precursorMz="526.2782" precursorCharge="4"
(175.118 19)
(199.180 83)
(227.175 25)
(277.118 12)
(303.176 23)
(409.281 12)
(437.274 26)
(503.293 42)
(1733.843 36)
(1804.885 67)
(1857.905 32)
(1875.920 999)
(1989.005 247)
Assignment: LLAALLQTRSWWSGC[Carbamidomethyl]PSR, probability 0.90
Monoisotopic mass: 2101.0891 Da; Error: -2.6 ppm; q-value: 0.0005; Species: Mus musculus; Precursor neutral mass: 2101.084 Da
Marked peaks: y1 = 175.118 | a2 = 199.180 | b2 = 227.175 | y14 = 1733.843 | y15 = 1804.885 | y16-H2O = 1857.905 | y16 = 1875.920 | y17 = 1989.005

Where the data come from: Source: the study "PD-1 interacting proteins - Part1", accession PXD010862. The sample was taken from Mus musculus. Conditions of this sample: material: CD4+ effector T cells; extract: Strep-Tactin affinity purification of PD-1 complexes. The digesting enzyme was trypsin. The instrument was Orbitrap Fusion Lumos. The peak lists were processed by MaxQuant, which moves fragments of known charge to their 1+ m/z.